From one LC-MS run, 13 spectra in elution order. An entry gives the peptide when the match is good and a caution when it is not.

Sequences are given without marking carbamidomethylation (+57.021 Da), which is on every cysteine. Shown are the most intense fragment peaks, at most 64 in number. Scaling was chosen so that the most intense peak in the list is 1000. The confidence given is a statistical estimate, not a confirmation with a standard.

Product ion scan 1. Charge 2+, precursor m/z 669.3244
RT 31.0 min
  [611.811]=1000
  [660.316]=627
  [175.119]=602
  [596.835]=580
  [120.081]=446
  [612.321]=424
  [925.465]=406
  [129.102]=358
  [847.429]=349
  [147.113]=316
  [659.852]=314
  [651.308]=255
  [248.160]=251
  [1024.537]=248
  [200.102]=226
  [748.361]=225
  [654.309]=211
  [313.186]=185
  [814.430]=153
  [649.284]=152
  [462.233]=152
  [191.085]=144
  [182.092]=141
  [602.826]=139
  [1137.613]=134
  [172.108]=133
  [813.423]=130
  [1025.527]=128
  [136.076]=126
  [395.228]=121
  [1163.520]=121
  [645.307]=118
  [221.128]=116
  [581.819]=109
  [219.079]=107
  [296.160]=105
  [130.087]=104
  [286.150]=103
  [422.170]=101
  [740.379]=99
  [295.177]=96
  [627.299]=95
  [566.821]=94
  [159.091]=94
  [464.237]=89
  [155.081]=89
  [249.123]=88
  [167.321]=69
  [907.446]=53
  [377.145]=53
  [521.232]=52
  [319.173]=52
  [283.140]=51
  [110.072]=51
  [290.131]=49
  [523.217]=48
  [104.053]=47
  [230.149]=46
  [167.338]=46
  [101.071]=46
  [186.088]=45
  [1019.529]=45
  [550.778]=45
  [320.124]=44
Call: FGDGIVVQSDGSR isolated at M+1
Probability: 90%
Other contenders: nothing close
PTMs: none
Intensity explained: 24%
Fragment annotation: parent-NH3++ = 660.316, y1+ = 175.119, immonium F = 120.081, y8+ = 847.429, y7+ = 748.361, y6+ = 649.284, b4+ = 377.145, y5+ = 521.232, y3+ = 319.173, immonium Q = 101.071, b3+ = 320.124

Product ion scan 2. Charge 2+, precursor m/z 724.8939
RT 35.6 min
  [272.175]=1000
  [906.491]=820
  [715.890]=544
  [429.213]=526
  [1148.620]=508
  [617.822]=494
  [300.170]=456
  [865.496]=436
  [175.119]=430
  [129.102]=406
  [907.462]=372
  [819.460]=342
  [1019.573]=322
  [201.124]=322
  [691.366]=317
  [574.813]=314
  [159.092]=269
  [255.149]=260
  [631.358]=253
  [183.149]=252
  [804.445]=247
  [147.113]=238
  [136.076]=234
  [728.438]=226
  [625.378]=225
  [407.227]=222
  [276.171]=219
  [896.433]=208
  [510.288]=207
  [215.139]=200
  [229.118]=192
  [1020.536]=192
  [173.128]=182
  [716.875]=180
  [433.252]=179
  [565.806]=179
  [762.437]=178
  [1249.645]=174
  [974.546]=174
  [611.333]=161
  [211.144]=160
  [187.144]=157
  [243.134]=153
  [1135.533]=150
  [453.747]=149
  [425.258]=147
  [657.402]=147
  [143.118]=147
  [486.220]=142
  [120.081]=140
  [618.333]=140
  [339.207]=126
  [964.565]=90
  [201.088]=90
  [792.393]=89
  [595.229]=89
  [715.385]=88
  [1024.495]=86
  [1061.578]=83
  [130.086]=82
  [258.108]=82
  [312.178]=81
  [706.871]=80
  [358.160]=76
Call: WLEISGHSLLHR isolated at M+1
Probability: 99%
Other contenders: nothing close
PTMs: none
Intensity explained: 51%
Fragment annotation: a2+ = 272.175, y8+ = 906.491, parent-H2O++ isotope = 715.890, b3+ = 429.213, y10+ = 1148.620, b2+ = 300.170, y1+ = 175.119, y7+ = 819.460, y9+ = 1019.573, int. IS = 201.124, y10++ = 574.813, immonium W = 159.092, y11++ = 631.358, y5+ = 625.378, y9++ = 510.288, int. LE-CO = 215.139, int. IS-CO = 173.128, y10-H2O++ = 565.806, y6+ = 762.437, int. LE = 243.134, y8++ = 453.747, y3+ = 425.258, parent-H2O++ = 715.385, y2+ = 312.178

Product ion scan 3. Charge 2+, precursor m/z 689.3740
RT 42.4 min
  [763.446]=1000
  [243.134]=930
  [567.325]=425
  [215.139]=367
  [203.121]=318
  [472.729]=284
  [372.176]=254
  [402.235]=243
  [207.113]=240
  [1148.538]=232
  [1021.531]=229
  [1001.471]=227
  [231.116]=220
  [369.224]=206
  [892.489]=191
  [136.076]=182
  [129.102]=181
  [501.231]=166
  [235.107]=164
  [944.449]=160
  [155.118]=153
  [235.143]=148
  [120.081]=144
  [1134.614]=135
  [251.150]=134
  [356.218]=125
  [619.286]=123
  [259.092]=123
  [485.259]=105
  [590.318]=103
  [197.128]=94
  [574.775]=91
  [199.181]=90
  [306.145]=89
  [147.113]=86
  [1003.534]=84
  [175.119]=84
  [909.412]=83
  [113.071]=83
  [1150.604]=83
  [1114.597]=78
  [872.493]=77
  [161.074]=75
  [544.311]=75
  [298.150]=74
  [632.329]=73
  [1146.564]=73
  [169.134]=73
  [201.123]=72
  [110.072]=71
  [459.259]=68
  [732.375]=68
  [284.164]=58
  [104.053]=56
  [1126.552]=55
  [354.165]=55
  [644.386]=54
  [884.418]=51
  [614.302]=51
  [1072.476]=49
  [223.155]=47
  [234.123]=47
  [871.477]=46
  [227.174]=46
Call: LEIEEPVPTPPR isolated at M+1
Probability: 99%
Other contenders: nothing close
PTMs: none
Intensity explained: 46%
Fragment annotation: y7+ = 763.446, b2+ = 243.134, y5+ = 567.325, a2+ = 215.139, int. EIE = 372.176, y9+ = 1021.531, y3+ = 369.224, y8+ = 892.489, y10+ = 1134.614, b3+ = 356.218, int. EE = 259.092, b4+ = 485.259, int. PV = 197.128, y1+ = 175.119, y11++ = 632.329, int. PV-CO = 169.134, int. EIE-H2O = 354.165, b5+ = 614.302

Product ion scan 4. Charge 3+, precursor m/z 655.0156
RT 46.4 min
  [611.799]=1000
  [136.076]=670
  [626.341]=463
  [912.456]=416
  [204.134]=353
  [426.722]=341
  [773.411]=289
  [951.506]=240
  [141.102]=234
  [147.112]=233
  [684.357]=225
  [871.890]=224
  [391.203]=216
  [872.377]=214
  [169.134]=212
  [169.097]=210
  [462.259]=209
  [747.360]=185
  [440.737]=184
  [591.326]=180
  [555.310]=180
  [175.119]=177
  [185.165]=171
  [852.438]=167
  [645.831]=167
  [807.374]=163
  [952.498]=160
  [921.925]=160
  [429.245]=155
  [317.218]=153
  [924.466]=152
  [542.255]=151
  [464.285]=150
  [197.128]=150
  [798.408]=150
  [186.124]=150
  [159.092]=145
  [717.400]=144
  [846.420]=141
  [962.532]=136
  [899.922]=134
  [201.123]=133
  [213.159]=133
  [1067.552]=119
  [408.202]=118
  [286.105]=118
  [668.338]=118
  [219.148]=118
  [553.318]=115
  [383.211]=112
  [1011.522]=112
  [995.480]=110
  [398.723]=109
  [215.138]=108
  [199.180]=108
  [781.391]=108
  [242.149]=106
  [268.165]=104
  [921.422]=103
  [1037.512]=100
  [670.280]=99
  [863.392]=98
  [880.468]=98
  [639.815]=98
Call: APVVSHFNVVNNGYFIGK isolated at M+1
Probability: 99%
Other contenders: nothing close
PTMs: none
Intensity explained: 36%
Fragment annotation: immonium Y = 136.076, y8+ = 912.456, y2+ = 204.134, b8++ = 426.722, b9+ = 951.506, a2+ = 141.102, y1+ = 147.112, y7-NH3++ = 391.203, b2+ = 169.097, b6+ = 591.326, b8+ = 852.438, y3+ = 317.218, y4+ = 464.285, y7+ = 798.408, y2-H2O+ = 186.124, b13++ = 668.338, y9+ = 1011.522, y7-NH3+ = 781.391, b3+ = 268.165

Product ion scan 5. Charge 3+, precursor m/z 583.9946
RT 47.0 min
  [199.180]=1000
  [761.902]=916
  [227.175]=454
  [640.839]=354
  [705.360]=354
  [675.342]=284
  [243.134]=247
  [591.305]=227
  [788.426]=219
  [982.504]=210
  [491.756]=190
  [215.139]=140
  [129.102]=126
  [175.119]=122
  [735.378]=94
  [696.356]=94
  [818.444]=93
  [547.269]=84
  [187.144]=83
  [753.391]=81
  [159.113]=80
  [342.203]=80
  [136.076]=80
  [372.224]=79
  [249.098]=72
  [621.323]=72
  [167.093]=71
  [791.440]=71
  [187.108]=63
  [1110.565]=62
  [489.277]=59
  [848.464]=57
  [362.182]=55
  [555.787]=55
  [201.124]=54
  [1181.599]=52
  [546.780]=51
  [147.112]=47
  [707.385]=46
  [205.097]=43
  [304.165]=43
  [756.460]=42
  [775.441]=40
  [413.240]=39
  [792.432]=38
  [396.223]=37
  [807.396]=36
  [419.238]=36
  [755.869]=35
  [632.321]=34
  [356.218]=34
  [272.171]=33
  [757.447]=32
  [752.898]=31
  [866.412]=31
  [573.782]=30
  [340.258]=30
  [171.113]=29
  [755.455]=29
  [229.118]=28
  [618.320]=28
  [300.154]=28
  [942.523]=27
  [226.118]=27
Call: IILEVGGKCEFKEVK isolated at M+1
Probability: 90%
Other contenders: nothing close
PTMs: only the fixed ones
Intensity explained: 60%
Fragment annotation: a2+ = 199.180, y13++ = 761.902, b2+ = 227.175, y11++ = 640.839, y12++ = 705.360, int. LE = 243.134, y10++ = 591.305, int. LE-CO = 215.139, y1-H2O+ = 129.102, y12-H2O++ = 696.356, y14++ = 818.444, y13-NH3++ = 753.391, int. LEV = 342.203, int. EV-CO = 201.124, y10+ = 1181.599, y1+ = 147.112, y11-NH3++ = 632.321, int. ILE = 356.218, y13-H2O++ = 752.898, b3+ = 340.258, int. EV = 229.118

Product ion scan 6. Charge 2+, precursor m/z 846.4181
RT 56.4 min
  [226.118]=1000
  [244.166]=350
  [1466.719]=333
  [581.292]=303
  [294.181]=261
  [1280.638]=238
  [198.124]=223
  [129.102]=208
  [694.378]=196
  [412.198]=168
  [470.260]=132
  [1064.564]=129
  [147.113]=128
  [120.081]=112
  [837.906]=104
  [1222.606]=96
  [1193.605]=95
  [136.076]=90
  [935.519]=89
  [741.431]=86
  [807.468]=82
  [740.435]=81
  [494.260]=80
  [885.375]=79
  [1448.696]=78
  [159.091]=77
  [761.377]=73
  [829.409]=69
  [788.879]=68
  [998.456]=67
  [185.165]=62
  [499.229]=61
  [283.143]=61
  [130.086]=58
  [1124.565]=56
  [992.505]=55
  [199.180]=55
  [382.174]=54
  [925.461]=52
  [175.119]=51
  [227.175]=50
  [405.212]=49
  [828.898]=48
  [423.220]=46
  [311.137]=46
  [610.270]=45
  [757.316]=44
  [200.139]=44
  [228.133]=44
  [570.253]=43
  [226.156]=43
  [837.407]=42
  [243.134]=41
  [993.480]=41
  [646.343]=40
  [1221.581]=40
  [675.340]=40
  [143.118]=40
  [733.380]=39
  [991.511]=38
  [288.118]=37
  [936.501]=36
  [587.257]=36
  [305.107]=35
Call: PQWSEEQIISAEFK
Probability: 99%
Other contenders: nothing close
PTMs: none
Intensity explained: 68%
Termini: one end was not made by the enzyme
Fragment annotation: b2+ = 226.118, y12+ = 1466.719, y5+ = 581.292, y2+ = 294.181, y11+ = 1280.638, a2+ = 198.124, y1-H2O+ = 129.102, y6+ = 694.378, b3+ = 412.198, y9+ = 1064.564, y1+ = 147.113, immonium F = 120.081, parent-NH3++ = 837.906, y10+ = 1193.605, y8+ = 935.519, y7+ = 807.468, y4+ = 494.260, b7+ = 885.375, y12-H2O+ = 1448.696, immonium W = 159.091, y13-H2O++ = 788.879, b8+ = 998.456, b4+ = 499.229, y1-NH3+ = 130.086, int. II-CO = 199.180, int. II = 227.175, y3-H2O+ = 405.212, y3+ = 423.220, b6+ = 757.316, parent-H2O++ = 837.407, int. SAE = 288.118

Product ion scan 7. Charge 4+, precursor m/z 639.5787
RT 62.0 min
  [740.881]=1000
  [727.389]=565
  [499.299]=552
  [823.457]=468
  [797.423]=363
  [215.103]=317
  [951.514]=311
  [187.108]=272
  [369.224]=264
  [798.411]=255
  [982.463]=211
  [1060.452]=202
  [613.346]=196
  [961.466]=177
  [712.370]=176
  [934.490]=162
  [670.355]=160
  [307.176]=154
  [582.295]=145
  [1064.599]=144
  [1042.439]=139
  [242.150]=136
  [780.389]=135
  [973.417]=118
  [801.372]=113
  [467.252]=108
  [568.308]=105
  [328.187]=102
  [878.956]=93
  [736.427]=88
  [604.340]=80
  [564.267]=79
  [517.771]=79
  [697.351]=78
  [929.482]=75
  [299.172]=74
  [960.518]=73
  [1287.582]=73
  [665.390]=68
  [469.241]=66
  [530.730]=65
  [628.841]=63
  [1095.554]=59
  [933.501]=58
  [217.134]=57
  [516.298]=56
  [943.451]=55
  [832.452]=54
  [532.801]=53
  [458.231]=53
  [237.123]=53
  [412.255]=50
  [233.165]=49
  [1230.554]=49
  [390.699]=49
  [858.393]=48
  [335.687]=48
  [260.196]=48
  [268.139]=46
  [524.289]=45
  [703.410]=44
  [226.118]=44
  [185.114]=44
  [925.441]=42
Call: DKGPAVETYIGFIETYRDPAGVR isolated at M+1
Probability: 99%
Other contenders: nothing close
PTMs: none
Intensity explained: 36%
Fragment annotation: y13++ = 740.881, y5+ = 499.299, y14++ = 797.423, b9+ = 961.466, y12++ = 712.370, y10++ = 582.295, b8-H2O+ = 780.389, y8++ = 467.252, b6+ = 568.308, y15++ = 878.956, y9++ = 517.771, b7+ = 697.351, y16++ = 929.482, b5+ = 469.241, y8+ = 933.501, b9-H2O+ = 943.451, b8-H2O++ = 390.699, b2-H2O+ = 226.118

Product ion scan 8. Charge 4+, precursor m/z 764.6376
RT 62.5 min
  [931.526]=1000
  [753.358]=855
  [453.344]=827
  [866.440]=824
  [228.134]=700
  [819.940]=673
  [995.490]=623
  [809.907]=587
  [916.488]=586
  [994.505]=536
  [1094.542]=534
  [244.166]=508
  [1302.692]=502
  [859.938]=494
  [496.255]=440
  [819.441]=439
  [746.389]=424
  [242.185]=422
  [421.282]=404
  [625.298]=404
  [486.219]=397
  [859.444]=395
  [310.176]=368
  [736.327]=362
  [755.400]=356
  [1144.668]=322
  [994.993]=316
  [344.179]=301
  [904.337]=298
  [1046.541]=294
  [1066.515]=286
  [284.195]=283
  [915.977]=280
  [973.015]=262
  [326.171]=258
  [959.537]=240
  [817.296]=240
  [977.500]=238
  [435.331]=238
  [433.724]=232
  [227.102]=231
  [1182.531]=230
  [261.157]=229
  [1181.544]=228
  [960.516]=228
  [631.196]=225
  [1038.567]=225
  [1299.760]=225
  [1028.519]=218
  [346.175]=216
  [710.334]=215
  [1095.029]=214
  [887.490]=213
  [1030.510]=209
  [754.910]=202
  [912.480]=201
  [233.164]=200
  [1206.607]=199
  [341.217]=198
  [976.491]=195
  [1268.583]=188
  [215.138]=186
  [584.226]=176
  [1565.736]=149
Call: LKPEVLEDLKQNTEFSDAEIQEWYK isolated at M+3
Probability: 90%
Other contenders: LKPEVLEDLKQN(deam)TEFSDAEIQEWYK isolated at M+2 (confidence 5%)
PTMs: none
Intensity explained: 31%
Fragment annotation under the best match: y5+ = 753.358, y6+ = 866.440, b14++ isotope = 819.940, y7+ = 995.490, y3+ = 496.255, b14++ = 819.441, b2+ = 242.185, y4+ = 625.298, y2+ = 310.176, y5-NH3+ = 736.327, y8+ = 1066.515, int. PEV = 326.171, y6++ = 433.724, y9+ = 1181.544, y17+++ = 710.334, b13++ = 754.910, y10+ = 1268.583

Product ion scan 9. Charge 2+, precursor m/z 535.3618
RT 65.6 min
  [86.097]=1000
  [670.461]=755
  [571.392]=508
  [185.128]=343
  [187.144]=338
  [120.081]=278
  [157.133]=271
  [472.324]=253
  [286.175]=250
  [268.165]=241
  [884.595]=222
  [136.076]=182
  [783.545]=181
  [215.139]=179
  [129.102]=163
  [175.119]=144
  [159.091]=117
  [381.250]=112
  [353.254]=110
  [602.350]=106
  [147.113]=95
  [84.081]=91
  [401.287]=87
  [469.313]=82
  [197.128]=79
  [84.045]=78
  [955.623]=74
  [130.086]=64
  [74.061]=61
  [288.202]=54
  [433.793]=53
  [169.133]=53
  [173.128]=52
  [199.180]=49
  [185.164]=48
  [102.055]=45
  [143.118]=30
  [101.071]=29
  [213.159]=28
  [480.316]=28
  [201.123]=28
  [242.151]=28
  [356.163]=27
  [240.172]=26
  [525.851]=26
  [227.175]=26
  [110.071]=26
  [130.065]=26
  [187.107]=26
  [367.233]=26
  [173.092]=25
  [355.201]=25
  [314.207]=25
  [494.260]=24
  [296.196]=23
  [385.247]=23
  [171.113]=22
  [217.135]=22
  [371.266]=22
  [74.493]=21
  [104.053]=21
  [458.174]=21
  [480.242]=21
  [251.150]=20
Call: LATIVVALLR isolated at M+1
Probability: 99%
Other contenders: nothing close
PTMs: none
Intensity explained: 75%
Fragment annotation: immonium L/I = 86.097, y6+ = 670.461, y5+ = 571.392, b2+ = 185.128, int. TI-CO = 187.144, a2+ = 157.133, y4+ = 472.324, b3+ = 286.175, b3-H2O+ = 268.165, y8+ = 884.595, y7+ = 783.545, int. TI = 215.139, y1+ = 175.119, b4-H2O+ = 381.250, y3+ = 401.287, y9-H2O++ = 469.313, int. TI-H2O = 197.128, y9+ = 955.623, immonium T = 74.061, y2+ = 288.202, y8-H2O++ = 433.793, int. LL-CO = 199.180, int. IV-CO = 185.164, int. VA-CO = 143.118, int. IV = 213.159, b5-H2O+ = 480.316, parent-H2O++ = 525.851, int. LL = 227.175, int. AT = 173.092, int. TIV = 314.207, int. TIV-H2O = 296.196, int. ATIV = 385.247, int. VA = 171.113

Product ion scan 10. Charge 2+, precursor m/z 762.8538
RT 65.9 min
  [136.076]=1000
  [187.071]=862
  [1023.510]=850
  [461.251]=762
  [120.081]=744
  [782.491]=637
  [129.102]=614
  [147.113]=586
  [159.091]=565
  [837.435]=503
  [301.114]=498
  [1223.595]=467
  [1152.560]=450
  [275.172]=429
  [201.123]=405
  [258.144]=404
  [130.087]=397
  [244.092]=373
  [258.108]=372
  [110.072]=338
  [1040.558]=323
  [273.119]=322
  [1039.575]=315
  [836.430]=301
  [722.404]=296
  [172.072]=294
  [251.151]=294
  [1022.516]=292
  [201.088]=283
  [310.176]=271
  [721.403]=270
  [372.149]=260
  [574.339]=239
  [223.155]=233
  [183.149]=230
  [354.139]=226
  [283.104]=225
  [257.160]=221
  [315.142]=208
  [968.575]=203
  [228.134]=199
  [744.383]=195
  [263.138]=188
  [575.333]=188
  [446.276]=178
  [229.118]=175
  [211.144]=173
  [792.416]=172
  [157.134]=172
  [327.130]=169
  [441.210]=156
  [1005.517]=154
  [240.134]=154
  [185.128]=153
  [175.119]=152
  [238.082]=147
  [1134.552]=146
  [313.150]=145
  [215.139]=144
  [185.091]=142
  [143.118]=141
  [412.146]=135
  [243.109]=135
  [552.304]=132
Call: GGGEAEWDFLWQK isolated at M+2
Probability: 99%
Other contenders: nothing close
PTMs: none
Intensity explained: 45%
Fragment annotation: y3+ = 461.251, immonium F = 120.081, y1-H2O+ = 129.102, y1+ = 147.113, immonium W = 159.091, y6+ isotope = 837.435, b4+ = 301.114, y2+ = 275.172, y2-NH3+ = 258.144, y1-NH3+ = 130.087, int. GGE = 244.092, int. GEA = 258.108, a4+ = 273.119, y6+ = 836.430, y5+ isotope = 722.404, b3+ = 172.072, y7+ = 1022.516, y5+ = 721.403, b5+ = 372.149, y4+ = 574.339, b5-H2O+ = 354.139, b4-H2O+ = 283.104, y2-H2O+ = 257.160

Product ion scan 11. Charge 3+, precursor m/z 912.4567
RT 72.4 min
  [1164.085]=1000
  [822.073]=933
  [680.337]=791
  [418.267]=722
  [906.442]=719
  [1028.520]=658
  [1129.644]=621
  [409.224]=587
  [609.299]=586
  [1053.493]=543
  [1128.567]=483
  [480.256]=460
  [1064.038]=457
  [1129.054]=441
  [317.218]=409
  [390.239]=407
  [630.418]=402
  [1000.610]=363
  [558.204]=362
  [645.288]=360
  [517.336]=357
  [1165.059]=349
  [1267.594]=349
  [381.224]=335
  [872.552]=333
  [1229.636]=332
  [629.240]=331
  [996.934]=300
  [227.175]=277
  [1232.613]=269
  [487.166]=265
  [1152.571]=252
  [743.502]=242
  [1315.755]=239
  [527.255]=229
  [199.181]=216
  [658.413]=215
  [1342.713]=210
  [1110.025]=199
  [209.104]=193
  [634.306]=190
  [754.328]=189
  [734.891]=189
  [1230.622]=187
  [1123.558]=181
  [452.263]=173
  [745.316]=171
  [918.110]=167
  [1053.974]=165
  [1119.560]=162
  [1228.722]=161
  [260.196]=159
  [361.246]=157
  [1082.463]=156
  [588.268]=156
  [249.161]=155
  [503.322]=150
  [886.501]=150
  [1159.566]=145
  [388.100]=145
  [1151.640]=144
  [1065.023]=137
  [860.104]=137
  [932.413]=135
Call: none found

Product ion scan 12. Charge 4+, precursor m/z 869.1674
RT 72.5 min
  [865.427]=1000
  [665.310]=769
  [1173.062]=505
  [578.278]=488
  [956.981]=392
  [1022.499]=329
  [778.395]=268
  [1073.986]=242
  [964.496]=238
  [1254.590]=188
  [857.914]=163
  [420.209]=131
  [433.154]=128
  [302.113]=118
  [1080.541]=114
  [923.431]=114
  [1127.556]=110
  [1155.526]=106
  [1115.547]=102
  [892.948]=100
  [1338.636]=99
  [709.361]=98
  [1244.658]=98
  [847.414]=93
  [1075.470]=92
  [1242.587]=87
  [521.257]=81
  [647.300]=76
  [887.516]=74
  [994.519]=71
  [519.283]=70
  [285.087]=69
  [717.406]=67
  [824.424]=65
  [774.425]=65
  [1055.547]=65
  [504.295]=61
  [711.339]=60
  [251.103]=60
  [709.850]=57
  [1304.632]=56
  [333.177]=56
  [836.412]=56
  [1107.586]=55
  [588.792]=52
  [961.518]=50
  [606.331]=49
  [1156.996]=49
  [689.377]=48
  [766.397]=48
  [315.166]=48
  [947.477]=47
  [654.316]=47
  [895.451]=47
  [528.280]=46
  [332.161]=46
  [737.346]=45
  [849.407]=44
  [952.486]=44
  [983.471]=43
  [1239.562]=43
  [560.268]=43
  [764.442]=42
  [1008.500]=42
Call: VVPHAGGVGLCEMVQHLQMWDYVSLSGTSEGK isolated at M+2
Probability: 99%
Other contenders: nothing close
PTMs: only the fixed ones
Intensity explained: 72%
Fragment annotation: y9+ = 865.427, y7+ = 665.310, b21++ = 1173.062, y6+ = 578.278, b18++ = 956.981, b19++ = 1022.499, y8+ = 778.395, y10+ = 964.496, b22++ = 1254.590, y4+ = 420.209, int. MWD = 433.154, int. WD = 302.113, y11+ = 1127.556, b20++ = 1115.547, b17++ = 892.948, b24-H2O++ = 1338.636, y9-H2O+ = 847.414, y12+ = 1242.587, y5+ = 521.257, y7-H2O+ = 647.300, b10+ = 887.516, b8+ = 717.406, b9+ = 774.425, b5+ = 504.295, y3+ = 333.177, b16++ = 836.412, b12++ = 588.792, y3-H2O+ = 315.166, y10-NH3+ = 947.477, b13++ = 654.316, y6-H2O+ = 560.268

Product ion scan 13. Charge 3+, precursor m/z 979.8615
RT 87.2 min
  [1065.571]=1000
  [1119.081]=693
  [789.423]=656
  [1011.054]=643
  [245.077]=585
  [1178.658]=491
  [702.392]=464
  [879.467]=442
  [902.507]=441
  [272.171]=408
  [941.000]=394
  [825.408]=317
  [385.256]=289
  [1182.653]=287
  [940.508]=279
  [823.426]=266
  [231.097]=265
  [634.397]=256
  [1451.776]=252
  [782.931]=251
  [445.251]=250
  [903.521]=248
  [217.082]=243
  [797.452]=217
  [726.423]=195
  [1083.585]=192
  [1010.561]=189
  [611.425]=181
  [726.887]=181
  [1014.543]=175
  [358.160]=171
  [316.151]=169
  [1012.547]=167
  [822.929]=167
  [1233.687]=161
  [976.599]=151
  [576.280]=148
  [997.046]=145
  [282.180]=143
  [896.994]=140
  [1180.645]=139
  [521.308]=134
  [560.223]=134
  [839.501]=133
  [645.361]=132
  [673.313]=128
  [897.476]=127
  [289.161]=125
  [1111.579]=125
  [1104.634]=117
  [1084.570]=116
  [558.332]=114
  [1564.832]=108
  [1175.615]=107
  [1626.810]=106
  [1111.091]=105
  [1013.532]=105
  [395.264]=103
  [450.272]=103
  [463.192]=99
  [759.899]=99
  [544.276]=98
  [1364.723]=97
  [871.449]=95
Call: APAPLAIYSQAVSFNNLIYLSGSLGVNR isolated at M+2
Probability: 98%
Other contenders: nothing close
PTMs: none
Intensity explained: 36%
Fragment annotation: y10+ = 1065.571, y8+ = 789.423, y11+ = 1178.658, y7+ = 702.392, y9+ = 902.507, b12+ = 1182.653, b7+ = 634.397, y4+ = 445.251, b8+ = 797.452, b11+ = 1083.585, b10+ = 1012.547, int. APL = 282.180, b6+ = 521.308, y6+ = 645.361, y2+ = 289.161, y5+ = 558.332, int. PLAI = 395.264, b5+ = 450.272, int. SFNN = 463.192

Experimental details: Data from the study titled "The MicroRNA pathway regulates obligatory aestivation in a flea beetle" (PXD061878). Sample from Psylliodes chrysocephalus. Digestion protease: trypsin. Acquired on Q Exactive with HCD.